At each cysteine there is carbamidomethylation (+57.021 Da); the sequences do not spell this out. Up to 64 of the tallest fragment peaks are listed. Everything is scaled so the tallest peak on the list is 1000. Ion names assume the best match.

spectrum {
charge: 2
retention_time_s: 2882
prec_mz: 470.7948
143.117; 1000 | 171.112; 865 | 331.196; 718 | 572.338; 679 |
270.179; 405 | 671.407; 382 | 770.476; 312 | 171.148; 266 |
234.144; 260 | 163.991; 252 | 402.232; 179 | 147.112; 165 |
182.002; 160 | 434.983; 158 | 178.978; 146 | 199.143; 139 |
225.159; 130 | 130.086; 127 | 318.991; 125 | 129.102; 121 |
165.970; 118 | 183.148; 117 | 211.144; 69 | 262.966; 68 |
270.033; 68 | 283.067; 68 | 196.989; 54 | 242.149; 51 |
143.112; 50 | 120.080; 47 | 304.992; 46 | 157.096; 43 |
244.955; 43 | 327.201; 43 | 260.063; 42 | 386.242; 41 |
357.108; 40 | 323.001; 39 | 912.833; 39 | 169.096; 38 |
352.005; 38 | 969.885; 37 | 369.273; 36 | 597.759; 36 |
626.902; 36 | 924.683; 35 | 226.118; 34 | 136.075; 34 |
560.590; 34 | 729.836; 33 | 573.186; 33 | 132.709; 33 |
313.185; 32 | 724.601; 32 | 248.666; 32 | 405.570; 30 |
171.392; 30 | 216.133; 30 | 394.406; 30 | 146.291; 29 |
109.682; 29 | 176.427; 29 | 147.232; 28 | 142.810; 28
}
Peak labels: a2 at 143.117 | b2 at 171.112 | y3 at 331.196 | y6 at 572.338 | b3 at 270.179 | y7 at 671.407 | y8 at 770.476 | internal VV-CO at 171.148 | y2 at 234.144 | y4 at 402.232 | y1 at 147.112 | internal VV at 199.143 | y1-NH3 at 130.086 | y1-H2O at 129.102 | internal GLA at 242.149 | internal VG at 157.096 | y7-H2O++ at 327.201 | internal AP at 169.096 | y3-H2O at 313.185 | y2-H2O at 216.133
Putative peptide: AVVVGLAPSK
Probability: 0.99
Mods: none; Elemental formula: C43H77N11O12; Share of listed intensity explained: 69%; Bond coverage: 7 of 9; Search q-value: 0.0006; From protein: Haloacid dehalogenase-like hydrolase domain-containing protein 2 (Bm4901, A0A0H5S4Y8); Location: 112-121; Taxon: Brugia malayi; Stretches of unproven order: A1-V2, G5-L6

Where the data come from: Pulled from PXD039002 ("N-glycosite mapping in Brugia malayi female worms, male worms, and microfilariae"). Species of origin: Brugia malayi. Sample details: material: whole worms; time: adult female; treatment: PNGase F deglycosylation in 18O water; extract: total tryptic peptides (no enrichment). Proteins were cut into peptides with trypsin. Mass spectrometer: Q Exactive. Fragmentation method: HCD.